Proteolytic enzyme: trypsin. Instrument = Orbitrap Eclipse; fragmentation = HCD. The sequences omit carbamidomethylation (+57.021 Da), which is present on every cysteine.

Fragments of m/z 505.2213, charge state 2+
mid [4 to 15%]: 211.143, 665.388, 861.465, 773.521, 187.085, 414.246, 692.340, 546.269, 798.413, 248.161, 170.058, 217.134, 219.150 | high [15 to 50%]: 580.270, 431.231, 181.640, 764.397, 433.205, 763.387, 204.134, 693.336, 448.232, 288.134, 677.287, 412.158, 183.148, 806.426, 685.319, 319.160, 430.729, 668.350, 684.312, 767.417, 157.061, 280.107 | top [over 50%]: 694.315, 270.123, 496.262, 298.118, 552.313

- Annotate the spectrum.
  694.315 y6; 298.118 b2-H2O; 580.270 y5; 433.205 y4; 204.134 y2; 288.134 a2; 677.287 y6-NH3; 412.158 b3-H2O; 319.160 y3

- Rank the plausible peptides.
  EWNFNDGK (confident)

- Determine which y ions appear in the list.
  y2, y3, y4, y5 and y6.

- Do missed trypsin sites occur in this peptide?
  It has none.

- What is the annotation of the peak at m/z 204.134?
  At m/z 204.134 the ion is y2, which denotes the last 2 residues (GK), charge 1+.